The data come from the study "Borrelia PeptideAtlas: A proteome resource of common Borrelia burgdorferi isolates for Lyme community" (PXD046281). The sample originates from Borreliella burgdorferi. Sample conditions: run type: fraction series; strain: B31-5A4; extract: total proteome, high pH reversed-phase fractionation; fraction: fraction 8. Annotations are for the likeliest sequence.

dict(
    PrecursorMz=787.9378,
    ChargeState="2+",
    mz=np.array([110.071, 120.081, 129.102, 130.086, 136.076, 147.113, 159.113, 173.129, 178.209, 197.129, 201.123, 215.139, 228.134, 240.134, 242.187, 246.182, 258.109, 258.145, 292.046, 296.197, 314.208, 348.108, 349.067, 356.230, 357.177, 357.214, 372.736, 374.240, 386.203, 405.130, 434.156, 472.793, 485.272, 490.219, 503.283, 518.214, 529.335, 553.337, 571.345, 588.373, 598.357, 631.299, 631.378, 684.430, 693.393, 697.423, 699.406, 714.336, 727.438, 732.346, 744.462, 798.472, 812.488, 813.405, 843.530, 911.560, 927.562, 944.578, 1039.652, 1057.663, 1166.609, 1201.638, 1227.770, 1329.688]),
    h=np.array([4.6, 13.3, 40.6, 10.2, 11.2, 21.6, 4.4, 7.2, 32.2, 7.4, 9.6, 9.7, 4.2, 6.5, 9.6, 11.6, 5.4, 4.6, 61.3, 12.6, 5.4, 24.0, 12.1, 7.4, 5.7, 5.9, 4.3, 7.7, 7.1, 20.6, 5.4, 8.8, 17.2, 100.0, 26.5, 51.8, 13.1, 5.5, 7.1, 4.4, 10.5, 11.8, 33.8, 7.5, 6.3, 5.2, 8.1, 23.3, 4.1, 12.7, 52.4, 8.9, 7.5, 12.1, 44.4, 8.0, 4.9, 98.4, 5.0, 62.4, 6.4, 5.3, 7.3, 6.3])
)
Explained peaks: none
Ranked matches: none found
Observed mass: 1573.861 Da